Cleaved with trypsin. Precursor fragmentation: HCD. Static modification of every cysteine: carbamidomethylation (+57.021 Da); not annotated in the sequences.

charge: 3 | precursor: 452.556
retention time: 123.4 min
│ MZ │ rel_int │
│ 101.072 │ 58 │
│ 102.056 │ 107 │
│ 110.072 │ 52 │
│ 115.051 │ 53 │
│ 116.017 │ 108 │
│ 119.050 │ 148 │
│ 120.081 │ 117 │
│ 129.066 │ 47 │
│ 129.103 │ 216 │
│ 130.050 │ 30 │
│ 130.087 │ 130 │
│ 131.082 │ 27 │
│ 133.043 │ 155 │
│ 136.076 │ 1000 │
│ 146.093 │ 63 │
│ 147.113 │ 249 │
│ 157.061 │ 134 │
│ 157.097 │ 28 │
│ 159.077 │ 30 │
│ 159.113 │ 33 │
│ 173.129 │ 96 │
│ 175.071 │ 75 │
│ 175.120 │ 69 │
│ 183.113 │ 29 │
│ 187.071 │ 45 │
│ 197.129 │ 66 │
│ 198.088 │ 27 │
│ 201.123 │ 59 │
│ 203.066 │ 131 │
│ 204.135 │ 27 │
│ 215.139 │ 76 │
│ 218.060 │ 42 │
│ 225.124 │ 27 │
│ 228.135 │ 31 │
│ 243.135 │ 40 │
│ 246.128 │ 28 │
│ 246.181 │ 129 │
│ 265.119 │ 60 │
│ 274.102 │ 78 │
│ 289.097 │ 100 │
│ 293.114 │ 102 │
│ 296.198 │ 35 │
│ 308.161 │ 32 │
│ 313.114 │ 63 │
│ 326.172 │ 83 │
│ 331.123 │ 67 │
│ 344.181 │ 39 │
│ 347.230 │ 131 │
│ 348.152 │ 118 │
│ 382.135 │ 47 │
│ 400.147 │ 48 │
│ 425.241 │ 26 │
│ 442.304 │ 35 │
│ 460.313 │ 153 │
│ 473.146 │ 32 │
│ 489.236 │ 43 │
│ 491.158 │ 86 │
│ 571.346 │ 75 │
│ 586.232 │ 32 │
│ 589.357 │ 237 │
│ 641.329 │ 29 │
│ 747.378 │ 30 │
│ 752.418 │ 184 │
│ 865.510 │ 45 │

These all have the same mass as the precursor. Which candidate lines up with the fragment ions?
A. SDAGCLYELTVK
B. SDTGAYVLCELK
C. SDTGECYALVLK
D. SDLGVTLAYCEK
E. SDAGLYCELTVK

Answer: A

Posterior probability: 0.99
Identified fragments: 136.076 -> imm(Y) | 147.113 -> y1 | 589.357 -> y5 | 129.103 -> y1-H2O | 752.418 -> y6 | 133.043 -> imm(C(cam)) | 460.313 -> y4 | 347.230 -> y3 | 203.066 -> b2 | 130.087 -> y1-NH3 | 246.181 -> y2 | 102.056 -> imm(E) | 293.114 -> YE internal | 289.097 -> AGC internal | 173.129 -> TV-CO internal | 491.158 -> b5 | 326.172 -> ELT-H2O internal | 274.102 -> b3 | 215.139 -> LT internal | 175.071 -> a2 | 571.346 -> y5-H2O | 331.123 -> b4 | 197.129 -> LT-H2O internal | 313.114 -> b4-H2O | 265.119 -> YE-CO internal | 201.123 -> TV internal | 101.072 -> AG-CO internal | 129.066 -> AG internal | 187.071 -> DA internal | 865.510 -> y7 | 218.060 -> GC internal | 243.135 -> EL internal | 344.181 -> ELT internal | 442.304 -> y4-H2O | 586.232 -> b6-H2O | 473.146 -> b5-H2O | 159.077 -> DA-CO internal | 183.113 -> TV-H2O internal | 225.124 -> EL-H2O internal